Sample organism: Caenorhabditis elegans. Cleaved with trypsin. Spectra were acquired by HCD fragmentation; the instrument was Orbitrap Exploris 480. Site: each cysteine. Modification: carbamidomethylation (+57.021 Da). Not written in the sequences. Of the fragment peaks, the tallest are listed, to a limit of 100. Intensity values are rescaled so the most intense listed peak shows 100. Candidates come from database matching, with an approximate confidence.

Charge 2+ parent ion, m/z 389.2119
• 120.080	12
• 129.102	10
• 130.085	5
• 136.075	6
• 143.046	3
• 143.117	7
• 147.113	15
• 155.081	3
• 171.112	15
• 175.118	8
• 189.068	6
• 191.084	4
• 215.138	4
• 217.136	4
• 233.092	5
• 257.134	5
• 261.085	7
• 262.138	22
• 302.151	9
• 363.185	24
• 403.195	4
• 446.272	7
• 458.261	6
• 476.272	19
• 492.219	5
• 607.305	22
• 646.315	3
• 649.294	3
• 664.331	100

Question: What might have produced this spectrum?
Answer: LGMLTDK
How sure: 0.99

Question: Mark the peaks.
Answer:
664.331: y6
363.185: y3
262.138: y2
607.305: y5
476.272: y4
171.112: b2
147.113: y1
129.102: y1-H2O
302.151: b3
143.117: a2
189.068: GM internal
458.261: y4-H2O
130.085: y1-NH3
215.138: LT internal
646.315: y6-H2O

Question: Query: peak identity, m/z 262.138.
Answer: m/z 262.138, ion y2, the last 2 residues (DK), charge 1+.